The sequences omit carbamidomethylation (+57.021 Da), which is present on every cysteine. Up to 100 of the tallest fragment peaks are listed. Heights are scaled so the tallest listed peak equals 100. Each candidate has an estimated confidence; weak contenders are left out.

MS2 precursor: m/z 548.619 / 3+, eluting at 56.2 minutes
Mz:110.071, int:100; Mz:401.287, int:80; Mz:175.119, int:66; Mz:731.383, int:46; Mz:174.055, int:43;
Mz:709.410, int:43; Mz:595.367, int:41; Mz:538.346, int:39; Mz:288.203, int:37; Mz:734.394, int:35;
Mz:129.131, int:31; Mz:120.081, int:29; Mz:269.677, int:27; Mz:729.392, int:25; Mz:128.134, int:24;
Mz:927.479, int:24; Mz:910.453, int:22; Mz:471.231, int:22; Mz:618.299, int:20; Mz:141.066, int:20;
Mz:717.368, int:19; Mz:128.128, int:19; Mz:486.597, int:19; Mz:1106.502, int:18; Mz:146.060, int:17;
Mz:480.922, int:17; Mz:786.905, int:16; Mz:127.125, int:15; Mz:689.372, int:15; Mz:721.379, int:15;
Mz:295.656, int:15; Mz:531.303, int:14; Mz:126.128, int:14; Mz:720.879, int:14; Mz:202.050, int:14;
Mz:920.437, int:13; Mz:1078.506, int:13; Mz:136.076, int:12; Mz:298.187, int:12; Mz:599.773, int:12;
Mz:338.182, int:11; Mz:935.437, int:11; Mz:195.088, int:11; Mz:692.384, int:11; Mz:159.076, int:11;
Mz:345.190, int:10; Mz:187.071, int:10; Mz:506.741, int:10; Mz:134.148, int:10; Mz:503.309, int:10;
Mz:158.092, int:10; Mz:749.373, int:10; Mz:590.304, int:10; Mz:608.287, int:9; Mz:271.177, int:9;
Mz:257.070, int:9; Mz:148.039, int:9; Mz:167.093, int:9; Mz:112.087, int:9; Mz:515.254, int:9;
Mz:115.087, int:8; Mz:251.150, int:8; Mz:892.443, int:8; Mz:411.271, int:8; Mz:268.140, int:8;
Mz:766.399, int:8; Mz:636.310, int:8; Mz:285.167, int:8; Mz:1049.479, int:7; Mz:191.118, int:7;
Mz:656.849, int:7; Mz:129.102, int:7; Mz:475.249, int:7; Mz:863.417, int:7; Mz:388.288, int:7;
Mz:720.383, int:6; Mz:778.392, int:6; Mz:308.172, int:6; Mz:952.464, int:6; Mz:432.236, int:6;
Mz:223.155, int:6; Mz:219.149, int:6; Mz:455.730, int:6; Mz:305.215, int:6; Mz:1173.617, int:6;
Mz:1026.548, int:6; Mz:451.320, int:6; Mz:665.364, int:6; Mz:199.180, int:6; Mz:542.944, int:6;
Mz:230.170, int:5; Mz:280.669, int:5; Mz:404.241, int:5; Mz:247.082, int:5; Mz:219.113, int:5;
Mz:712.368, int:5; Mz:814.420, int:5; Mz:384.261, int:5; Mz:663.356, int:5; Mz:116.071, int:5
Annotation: y1 +R 175.119, y2 +L 288.203, y3 +L 401.287, y4 +H 538.346, y4++ 269.677, y5 +G 595.367, y5++ 298.187, y6 +N 709.410, y7 +W(+31.99) 927.479, y8 +V 1026.548, y9 +F 1173.617, y10++ +R 665.364, y11++ +Q 729.392, y11+++ 486.597, y12++ +D 786.905, b2 +AD 187.071, b4 +QR 471.231, b5 +F 618.299, b6 +V 717.368, b7 +W(+31.99) 935.437, b8 +N 1049.479, b9 +G 1106.502, y1-NH3 158.092, y2-NH3 271.177, y3-NH3 384.261, y6-NH3 692.384, y7-NH3 910.453, y7-NH3++ 455.730, y10-NH3++ 656.849, y11-NH3++ 720.879, y12-NH3++ 778.392, a2 159.076, a5 590.304, a6 689.372, a9 1078.506, parent-NH3+++ 542.944, internal GH-CO 167.093, internal GH 195.088, internal HL-CO 223.155, internal HL 251.150, internal QR 285.167, internal GHL 308.172, internal QRF 432.236, internal QRFV 531.303, imm H 110.071, imm R-NH3 112.087, imm F 120.081, y11-NH3++ isotope 721.379
Possible sequences:
  ADQRFVW(+31.99)NGHLLR	0.90
Modified residues: dioxidation on W7
Elemental formula: C73H110N24O20
Intensity explained: 60%
Species: Mus musculus
Order taken from the database: none

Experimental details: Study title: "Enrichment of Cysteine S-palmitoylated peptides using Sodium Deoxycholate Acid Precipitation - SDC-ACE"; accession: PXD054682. Organisms in this study: Acyrthosiphon pisum and Mus musculus. Sample conditions: material: tissue membrane protein fraction (pooled TMT mix of six tissues); tmt channels: kidney, heart, brain, liver, brown adipose tissue, white adipose tissue (2 replicates each), tissue mixture; extract: SDC-ACE enriched de-palmitoylated peptides; method: TMTpro labelling, high pH RP fractionation, Orbitrap Exploris 480, HCD; fraction: high pH fraction 02. The proteins had been digested by trypsin. The peptide ions were fragmented by HCD.